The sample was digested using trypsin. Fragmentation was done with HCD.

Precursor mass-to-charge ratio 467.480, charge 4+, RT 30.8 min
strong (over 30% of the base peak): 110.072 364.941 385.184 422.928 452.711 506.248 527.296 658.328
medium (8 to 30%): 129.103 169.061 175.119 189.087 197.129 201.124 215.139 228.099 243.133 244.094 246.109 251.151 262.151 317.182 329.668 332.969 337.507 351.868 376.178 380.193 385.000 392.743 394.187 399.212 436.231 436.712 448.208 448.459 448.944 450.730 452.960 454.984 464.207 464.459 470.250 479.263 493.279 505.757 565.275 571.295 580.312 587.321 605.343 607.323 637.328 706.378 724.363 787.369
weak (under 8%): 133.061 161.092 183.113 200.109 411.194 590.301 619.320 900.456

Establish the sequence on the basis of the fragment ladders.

Given a precursor m/z of 467.480 and a charge of 4+, the neutral mass equals 1865.891 Da.

For the y series, read from the C-terminus and start from water plus a proton (19.018):
y1 175.119: +156.101 = R
y2 262.151: +87.032 = S
y3 399.212: +137.061 = H
y4 470.250: +71.038 = A
y5 571.295: +101.045 = T
y6 658.328: +87.033 = S
y7 787.369: +129.041 = E
y8 900.456: +113.087 = L/I
Subtracting the last y ion from MH+: 966.44 = residues not identified by this step

b series, reading in from the N-terminus, initial value a proton (1.007):
b2 251.151: +250.144 = a gap, perhaps H + L/I
b3 380.193: +129.042 = perhaps E
b4 493.279: +113.086 = L/I
b5 580.312: +87.033 = S
b6 637.328: +57.016 = G
b7 724.363: +87.035 = S

Given the precursor mass, the b ion at 724.363 and the y ion at 900.456 break bonds that are 243.09 apart: a gap, perhaps D + Q, or E + N, or G + W

Together the steps give [250.144][129.042]LSGS[243.09]LESTAHSR, with each open stretch written as its mass. Any L could be I.

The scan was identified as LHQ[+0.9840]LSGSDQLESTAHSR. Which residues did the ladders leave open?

LH weighs 250.143, for the gap of 250.144.
Q[+0.9840] weighs 129.043, for the gap of 129.042.
DQ weighs 243.086, for the gap of 243.09.
Calculated mass 1865.887 Da; observed 1865.891 Da.

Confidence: 99%
Peak identities:
* 110.072 = immonium H
* 161.092 = ST-CO internal
* 175.119 = y1
* 183.113 = LS-H2O internal
* 189.087 = ST internal
* 200.109 = y3 2+
* 201.124 = LS internal
* 215.139 = Q[+0.9840]L-CO internal
* 243.133 = Q[+0.9840]L internal
* 244.094 = DQ internal
* 251.151 = b2
* 262.151 = y2
* 329.668 = y6 2+
* 380.193 = b3
* 385.184 = y7-H2O 2+
* 394.187 = y7 2+
* 399.212 = y3
* 411.194 = b8-H2O 2+
* 450.730 = y8 2+
* 470.250 = y4
* 493.279 = b4
* 505.757 = y9-H2O 2+
* 506.248 = y9-NH3 2+
* 571.295 = y5
* 580.312 = b5
* 619.320 = b6-H2O
* 637.328 = b6
* 658.328 = y6
* 724.363 = b7
* 787.369 = y7
* 900.456 = y8